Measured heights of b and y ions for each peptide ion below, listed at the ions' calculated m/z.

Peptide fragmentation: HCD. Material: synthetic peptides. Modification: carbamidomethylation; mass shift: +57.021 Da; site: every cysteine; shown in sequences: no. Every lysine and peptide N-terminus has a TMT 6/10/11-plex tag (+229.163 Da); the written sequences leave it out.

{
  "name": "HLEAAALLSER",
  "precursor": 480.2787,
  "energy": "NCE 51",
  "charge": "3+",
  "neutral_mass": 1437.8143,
  "peakList": [[175.119, 29.0, "y1"], [184.118, 8.0, "b1^2"], [240.660, 4.0, "b2^2"], [304.162, 2.0, "y2"], [305.182, 17.0, "b3^2"], [340.700, 11.0, "b4^2"], [367.229, 100.0, "b1"], [391.194, 12.0, "y3"], [480.313, 23.0, "b2"], [504.278, 12.0, "y4"], [609.356, 21.0, "b3"], [617.362, 5.0, "y5"], [680.393, 10.0, "b4"], [688.399, 3.0, "y6"], [751.430, 4.0, "b5"]]
}

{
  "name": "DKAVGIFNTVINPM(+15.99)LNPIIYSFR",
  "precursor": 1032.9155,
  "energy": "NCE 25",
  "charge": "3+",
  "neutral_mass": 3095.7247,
  "peakList": [[409.219, 5.7, "y3"], [521.837, 2.9, "b6^2"], [572.283, 11.4, "y4"], [595.371, 2.9, "b7^2"], [652.392, 5.7, "b8^2"], [683.863, 40.0, "y11^2"], [685.367, 5.7, "y5"], [702.916, 31.4, "b9^2"], [740.884, 14.3, "y12^2"], [752.450, 77.1, "b10^2"], [797.427, 2.9, "y13^2"], [808.992, 77.1, "b11^2"], [866.014, 100.0, "b12^2"], [895.504, 20.0, "y7"], [988.058, 5.7, "b14^2"], [1009.547, 11.4, "y8"], [1042.666, 2.9, "b6"], [1044.600, 11.4, "b15^2"], [1101.621, 17.1, "b16^2"], [1122.631, 5.7, "y9"], [1206.690, 8.6, "b18^2"], [1263.232, 8.6, "b19^2"], [1269.666, 2.9, "y10"], [1344.764, 2.9, "b20^2"], [1366.719, 51.4, "y11"], [1480.762, 25.7, "y12"], [1503.894, 5.7, "b10"], [1593.846, 11.4, "y13"], [1616.978, 5.7, "b11"], [1731.021, 5.7, "b12"]]
}

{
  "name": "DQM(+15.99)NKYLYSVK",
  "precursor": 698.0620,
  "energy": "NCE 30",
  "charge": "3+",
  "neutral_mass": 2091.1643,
  "peakList": [[345.197, 100.0, "b1"], [376.276, 100.0, "y1"], [562.376, 100.0, "y3"], [627.831, 50.0, "b6^2"], [684.373, 100.0, "b7^2"], [725.440, 100.0, "y4"]]
}

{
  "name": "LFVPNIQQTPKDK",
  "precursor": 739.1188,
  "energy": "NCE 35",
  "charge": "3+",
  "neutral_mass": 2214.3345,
  "peakList": [[343.254, 35.0, "b1"], [376.276, 40.0, "y1"], [473.310, 40.0, "y4^2"], [490.323, 61.0, "b2"], [523.834, 16.0, "y5^2"], [587.863, 9.0, "y6^2"], [589.391, 100.0, "b3"], [651.893, 12.0, "y7^2"], [686.444, 2.0, "b4"], [708.435, 8.0, "y8^2"], [765.456, 6.0, "y9^2"], [800.487, 40.0, "b5"], [813.983, 88.0, "y10^2"], [848.561, 3.0, "y3"], [863.027, 3.0, "b11^2"], [863.517, 13.0, "y11^2"], [913.571, 20.0, "b6"], [920.540, 15.0, "b12^2"], [937.051, 13.0, "y12^2"], [945.613, 63.0, "y4"], [1041.629, 11.0, "b7"], [1046.661, 19.0, "y5"], [1169.688, 5.0, "b8"], [1174.720, 9.0, "y6"], [1270.736, 7.0, "b9"], [1302.778, 8.0, "y7"], [1415.862, 2.0, "y8"], [1529.905, 1.0, "y9"], [1626.958, 7.0, "y10"]]
}

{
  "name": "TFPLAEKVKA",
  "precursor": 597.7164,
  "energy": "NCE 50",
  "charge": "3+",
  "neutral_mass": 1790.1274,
  "peakList": [[331.218, 100.0, "b1"], [447.313, 36.0, "y2"], [452.323, 4.0, "y4^2"], [478.286, 57.0, "b2"], [516.845, 3.0, "y5^2"], [546.381, 19.0, "y3"], [552.363, 4.0, "y6^2"], [575.339, 7.0, "b3"], [608.905, 2.0, "y7^2"], [657.431, 10.0, "y8^2"], [688.423, 18.0, "b4"], [759.460, 9.0, "b5"], [888.503, 8.0, "b6"], [1032.682, 3.0, "y5"], [1103.719, 2.0, "y6"]]
}

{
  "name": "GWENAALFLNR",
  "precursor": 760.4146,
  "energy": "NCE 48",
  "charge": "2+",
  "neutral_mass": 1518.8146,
  "peakList": [[175.119, 77.0, "y1"], [287.192, 67.0, "b1"], [289.162, 16.0, "y2"], [402.246, 11.0, "y3"], [473.271, 33.0, "b2"], [549.314, 11.0, "y4"], [602.314, 49.0, "b3"], [662.398, 5.0, "y5"], [716.357, 100.0, "b4"], [733.436, 7.0, "y6"], [787.394, 74.0, "b5"], [804.473, 5.0, "y7"], [858.431, 70.0, "b6"], [918.516, 9.0, "y8"], [971.515, 15.0, "b7"], [1047.558, 3.0, "y9"]]
}

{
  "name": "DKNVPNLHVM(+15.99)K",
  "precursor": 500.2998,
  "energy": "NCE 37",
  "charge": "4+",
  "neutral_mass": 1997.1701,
  "peakList": [[311.693, 3.0, "y3^2"], [345.197, 4.0, "b1"], [351.731, 2.0, "b2^2"], [376.276, 15.0, "y1"], [380.223, 9.0, "y4^2"], [408.753, 13.0, "b3^2"], [436.765, 2.0, "y5^2"], [458.287, 40.0, "b4^2"], [459.607, 15.0, "b8^3"], [492.629, 4.0, "b9^3"], [506.813, 3.0, "b5^2"], [523.311, 15.0, "y2"], [541.641, 1.0, "b10^3"], [542.313, 4.0, "y7^2"], [563.835, 100.0, "b6^2"], [620.377, 57.0, "b7^2"], [622.380, 10.0, "y3"], [688.906, 3.0, "b8^2"], [759.438, 2.0, "y4"], [915.566, 2.0, "b4"]]
}

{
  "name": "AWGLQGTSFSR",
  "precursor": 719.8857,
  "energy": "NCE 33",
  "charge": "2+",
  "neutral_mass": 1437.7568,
  "peakList": [[175.119, 72.0, "y1"], [262.151, 9.0, "y2"], [301.207, 100.0, "b1"], [487.287, 30.0, "b2"], [544.308, 26.0, "b3"], [654.321, 22.0, "y6"], [657.392, 38.0, "b4"], [782.379, 18.0, "y7"], [785.451, 29.0, "b5"], [842.472, 18.0, "b6"], [895.463, 11.0, "y8"], [943.520, 10.0, "b7"], [952.485, 47.0, "y9"], [1030.552, 13.0, "b8"], [1138.564, 56.0, "y10"], [1177.620, 10.0, "b9"], [1264.652, 19.0, "b10"]]
}

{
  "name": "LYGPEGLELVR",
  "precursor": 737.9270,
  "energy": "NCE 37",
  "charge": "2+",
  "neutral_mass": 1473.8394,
  "peakList": [[175.119, 67.6, "y1"], [274.187, 5.9, "y2"], [343.254, 100.0, "b1"], [387.271, 29.4, "y3"], [506.318, 41.2, "b2"], [516.314, 2.9, "y4"], [563.339, 29.4, "b3"], [686.420, 47.1, "y6"], [789.434, 23.5, "b5"], [815.462, 2.9, "y7"], [846.456, 50.0, "b6"], [912.515, 26.5, "y8"], [959.540, 23.5, "b7"], [969.536, 61.8, "y9"], [1088.583, 58.8, "b8"], [1132.600, 91.2, "y10"], [1201.667, 23.5, "b9"]]
}

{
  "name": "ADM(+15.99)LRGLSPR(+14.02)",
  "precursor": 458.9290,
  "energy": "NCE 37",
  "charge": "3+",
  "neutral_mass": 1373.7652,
  "peakList": [[187.113, 1.0, "y3^2"], [189.135, 44.0, "y1"], [286.187, 17.0, "y2"], [301.207, 10.0, "b1"], [350.217, 7.0, "y6^2"], [373.219, 31.0, "y3"], [406.759, 18.0, "y7^2"], [416.234, 100.0, "b2"], [416.731, 2.0, "b5^2"], [480.276, 7.0, "y8^2"], [486.303, 12.0, "y4"], [501.784, 5.0, "b7^2"], [543.325, 71.0, "y5"], [545.300, 8.0, "b8^2"], [563.270, 15.0, "b3"], [676.354, 3.0, "b4"]]
}